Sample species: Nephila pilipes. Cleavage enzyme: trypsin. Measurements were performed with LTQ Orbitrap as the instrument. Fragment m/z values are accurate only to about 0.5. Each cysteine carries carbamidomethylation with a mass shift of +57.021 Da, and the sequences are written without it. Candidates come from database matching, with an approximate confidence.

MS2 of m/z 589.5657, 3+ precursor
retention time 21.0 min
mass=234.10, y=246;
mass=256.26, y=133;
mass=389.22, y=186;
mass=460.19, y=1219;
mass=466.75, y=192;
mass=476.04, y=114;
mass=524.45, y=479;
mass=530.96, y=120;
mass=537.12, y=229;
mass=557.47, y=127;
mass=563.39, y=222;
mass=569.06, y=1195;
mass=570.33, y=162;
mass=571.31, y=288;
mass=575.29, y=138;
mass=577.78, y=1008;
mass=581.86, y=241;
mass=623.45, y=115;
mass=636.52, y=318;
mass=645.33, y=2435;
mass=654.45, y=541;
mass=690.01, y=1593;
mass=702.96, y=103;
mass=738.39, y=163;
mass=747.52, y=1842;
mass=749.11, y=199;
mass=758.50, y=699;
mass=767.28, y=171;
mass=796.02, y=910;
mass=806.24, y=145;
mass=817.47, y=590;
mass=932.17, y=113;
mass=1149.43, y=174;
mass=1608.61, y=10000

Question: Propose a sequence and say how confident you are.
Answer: {"GTDDSEDDDNKDPESK": "99%"}

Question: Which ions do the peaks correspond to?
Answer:
| m/z | ion |
|---|---|
| 234.10 | y2 |
| 389.22 | b4 |
| 460.19 | y4 |
| 524.45 | y9^2 |
| 537.12 | y14^3 |
| 575.29 | y5 |
| 581.86 | y10^2 |
| 645.33 | b12-H2O^2 |
| 654.45 | b12^2 |
| 690.01 | y12^2 |
| 747.52 | y13^2 |
| 758.50 | b14-H2O^2 |
| 796.02 | y14-H2O^2 |
| 817.47 | y7 |
| 1608.61 | y14 |

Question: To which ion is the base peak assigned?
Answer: m/z 1608.61, ion y14, the last 14 residues (DDSEDDDNKDPESK), charge 1+.